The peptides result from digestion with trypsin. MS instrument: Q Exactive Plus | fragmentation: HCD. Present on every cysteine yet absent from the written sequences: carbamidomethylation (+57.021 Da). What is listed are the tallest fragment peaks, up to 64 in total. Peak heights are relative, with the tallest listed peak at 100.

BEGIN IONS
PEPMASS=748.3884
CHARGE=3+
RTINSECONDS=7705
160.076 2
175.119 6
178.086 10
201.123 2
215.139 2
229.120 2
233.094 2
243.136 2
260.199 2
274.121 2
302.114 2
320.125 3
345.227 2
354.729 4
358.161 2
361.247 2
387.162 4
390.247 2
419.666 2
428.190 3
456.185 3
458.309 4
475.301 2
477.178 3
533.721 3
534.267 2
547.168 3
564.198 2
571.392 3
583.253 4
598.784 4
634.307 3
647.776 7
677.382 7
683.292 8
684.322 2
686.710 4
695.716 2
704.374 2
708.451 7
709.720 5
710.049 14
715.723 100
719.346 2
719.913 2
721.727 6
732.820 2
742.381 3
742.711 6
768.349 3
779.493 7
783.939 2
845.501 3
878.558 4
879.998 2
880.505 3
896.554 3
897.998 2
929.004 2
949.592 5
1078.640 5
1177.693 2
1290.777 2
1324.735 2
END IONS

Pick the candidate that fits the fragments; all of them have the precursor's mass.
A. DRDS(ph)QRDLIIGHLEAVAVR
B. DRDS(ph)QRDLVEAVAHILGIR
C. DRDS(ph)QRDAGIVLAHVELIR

B, peptide DRDS(ph)QRDLVEAVAHILGIR. Matches (b and y ions) = 10 for A, 25 for B and 7 for C.

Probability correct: 99%
Labelled peaks: 715.723 [parent-H3PO4+++] | 683.292 [b11++] | 708.451 [y6] | 779.493 [y7] | 647.776 [b10++] | 175.119 [y1] | 742.711 [parent-NH3+++] | 1078.640 [y10] | 949.592 [y9] | 583.253 [b9++] | 458.309 [y4] | 598.784 [b10-H3PO4++] | 354.729 [y6++] | 878.558 [y8] | 387.162 [b3] | 428.190 [b7-H3PO4++] | 880.505 [y16-H3PO4++ isotope] | 742.381 [parent-H2O+++] | 477.178 [b7++] | 845.501 [y15++] | 634.307 [b11-H3PO4++] | 533.721 [b8++] | 571.392 [y5] | 456.185 [b4-H3PO4] | 768.349 [b13++] | 732.820 [b12++] | 201.123 [DL-CO internal] | 390.247 [y7++] | 345.227 [y3] | 534.267 [b9-H3PO4++] | 1177.693 [y11] | 1290.777 [y12] | 879.998 [y16-H3PO4++] | 475.301 [y9++] | 929.004 [y16++] | 419.666 [b6++] | 229.120 [DL internal]